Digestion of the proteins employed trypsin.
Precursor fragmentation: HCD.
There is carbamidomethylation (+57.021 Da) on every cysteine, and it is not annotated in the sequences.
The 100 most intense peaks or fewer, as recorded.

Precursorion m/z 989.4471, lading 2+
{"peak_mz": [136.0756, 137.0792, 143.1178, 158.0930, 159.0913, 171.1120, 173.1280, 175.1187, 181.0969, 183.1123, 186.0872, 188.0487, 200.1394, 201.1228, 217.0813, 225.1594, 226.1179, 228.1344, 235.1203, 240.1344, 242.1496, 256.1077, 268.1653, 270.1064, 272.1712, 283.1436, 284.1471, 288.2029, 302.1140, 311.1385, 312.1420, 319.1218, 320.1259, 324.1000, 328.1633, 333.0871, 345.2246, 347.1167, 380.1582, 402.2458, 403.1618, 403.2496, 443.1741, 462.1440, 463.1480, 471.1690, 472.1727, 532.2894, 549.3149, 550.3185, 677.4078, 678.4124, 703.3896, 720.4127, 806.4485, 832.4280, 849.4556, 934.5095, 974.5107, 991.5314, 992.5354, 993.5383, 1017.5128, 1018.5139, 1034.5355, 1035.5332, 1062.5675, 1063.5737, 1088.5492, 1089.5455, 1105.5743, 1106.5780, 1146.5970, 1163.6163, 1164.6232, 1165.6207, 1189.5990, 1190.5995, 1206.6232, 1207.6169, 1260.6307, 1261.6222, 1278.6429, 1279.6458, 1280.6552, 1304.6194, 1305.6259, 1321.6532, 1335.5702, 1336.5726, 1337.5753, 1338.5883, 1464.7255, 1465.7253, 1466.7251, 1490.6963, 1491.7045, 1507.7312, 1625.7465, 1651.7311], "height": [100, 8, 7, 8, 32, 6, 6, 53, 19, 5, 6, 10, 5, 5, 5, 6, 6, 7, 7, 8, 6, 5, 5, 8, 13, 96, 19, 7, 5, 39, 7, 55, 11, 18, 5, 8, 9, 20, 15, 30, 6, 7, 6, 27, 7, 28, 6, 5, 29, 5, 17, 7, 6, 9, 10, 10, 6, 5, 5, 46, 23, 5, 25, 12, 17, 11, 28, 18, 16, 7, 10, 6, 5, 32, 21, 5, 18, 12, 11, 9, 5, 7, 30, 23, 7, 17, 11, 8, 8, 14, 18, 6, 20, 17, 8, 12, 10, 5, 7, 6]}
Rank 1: [Carbamyl]-FYCWDTAGQEKFGGLR
Conf.: 0.30
Other possibilities: FYCWDTAGQEK[Carbamyl]FGGLR (confidence 0.10)
Precursor neutral mass: 1976.880 Da
Peak assignments, assuming the first: 136.0756 Y immonium, 137.0792 Y immonium isotope, 158.0930 y1-NH3+, 159.0913 W immonium, 175.1187 y1+, 228.1344 int. GGL, 288.2029 y2+, 345.2246 y3+, 402.2458 y4+, 403.1618 int. WDT, 403.2496 y4+ isotope, 462.1440 int. CWD, 463.1480 int. CWD isotope, 532.2894 y5-NH3+, 549.3149 y5+, 550.3185 y5+ isotope, 677.4078 y6+, 678.4124 y6+ isotope, 806.4485 y7+, 934.5095 y8+, 974.5107 y9-NH3+, 991.5314 y9+, 992.5354 y9+ isotope, 993.5383 y9+ 2nd isotope, 1062.5675 y10+, 1063.5737 y10+ isotope, 1146.5970 y11-NH3+, 1163.6163 y11+, 1164.6232 y11+ isotope, 1165.6207 y11+ 2nd isotope, 1260.6307 y12-H2O+, 1261.6222 y12-NH3+, 1278.6429 y12+, 1279.6458 y12+ isotope, 1280.6552 y12+ 2nd isotope, 1464.7255 y13+, 1465.7253 y13+ isotope, 1466.7251 y13+ 2nd isotope